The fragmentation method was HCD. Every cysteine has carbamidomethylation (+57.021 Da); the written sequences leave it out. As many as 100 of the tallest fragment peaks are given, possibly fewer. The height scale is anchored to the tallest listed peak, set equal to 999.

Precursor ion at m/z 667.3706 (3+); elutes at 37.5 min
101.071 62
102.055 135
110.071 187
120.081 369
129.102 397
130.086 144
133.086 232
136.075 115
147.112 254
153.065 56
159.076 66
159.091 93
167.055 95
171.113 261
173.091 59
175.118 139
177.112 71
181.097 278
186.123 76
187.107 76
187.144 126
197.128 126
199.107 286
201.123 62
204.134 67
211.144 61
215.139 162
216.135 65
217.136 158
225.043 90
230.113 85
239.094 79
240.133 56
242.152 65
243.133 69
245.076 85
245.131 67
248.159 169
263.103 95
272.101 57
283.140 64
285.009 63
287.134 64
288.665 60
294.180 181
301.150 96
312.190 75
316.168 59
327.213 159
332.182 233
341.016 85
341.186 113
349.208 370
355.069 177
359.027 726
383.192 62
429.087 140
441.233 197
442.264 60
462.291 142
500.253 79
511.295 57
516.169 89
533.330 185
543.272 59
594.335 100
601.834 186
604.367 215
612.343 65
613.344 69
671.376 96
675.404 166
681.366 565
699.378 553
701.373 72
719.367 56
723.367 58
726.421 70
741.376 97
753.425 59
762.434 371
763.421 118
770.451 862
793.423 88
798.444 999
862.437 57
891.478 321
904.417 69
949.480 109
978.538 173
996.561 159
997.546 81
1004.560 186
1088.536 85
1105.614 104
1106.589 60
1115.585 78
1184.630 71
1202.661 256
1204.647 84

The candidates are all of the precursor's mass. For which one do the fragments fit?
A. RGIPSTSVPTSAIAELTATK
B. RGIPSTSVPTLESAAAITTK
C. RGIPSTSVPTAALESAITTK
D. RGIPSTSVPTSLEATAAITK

It is B, RGIPSTSVPTLESAAAITTK.

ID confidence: near certain
What each peak is: 147.112 = y1 +K, 248.159 = y2 +T, 349.208 = y3 +T, 462.291 = y4 +I, 533.330 = y5 +A, 604.367 = y6 +A, 675.404 = y7 +A, 762.434 = y8 +S, 891.478 = y9 +E, 1004.560 = y10 +L, 1105.614 = y11 +T, 1202.661 = y12 +P, 601.834 = y12++, 327.213 = b3 +RGI, 511.295 = b5 +PS, 612.343 = b6 +T, 699.378 = b7 +S, 798.444 = b8 +V, 129.102 = y1-H2O, 130.086 = y1-NH3, 332.182 = y3-NH3, 594.335 = b6-H2O, 681.366 = b7-H2O, 341.186 = b7-H2O++, 978.538 = b10-H2O, 770.451 = a8, 159.076 = int(SA), 171.113 = int(GI), 181.097 = int(PT-H2O), 187.107 = int(SV), 187.144 = int(TL-CO), 197.128 = int(VP), 199.107 = int(PT), 211.144 = int(IP), 215.139 = int(TL), 230.113 = int(SAA), 243.133 = int(LE), 294.180 = int(PTL-H2O), 301.150 = int(SAAA), 312.190 = int(PTL), 441.233 = int(PTLE), 102.055 = imm E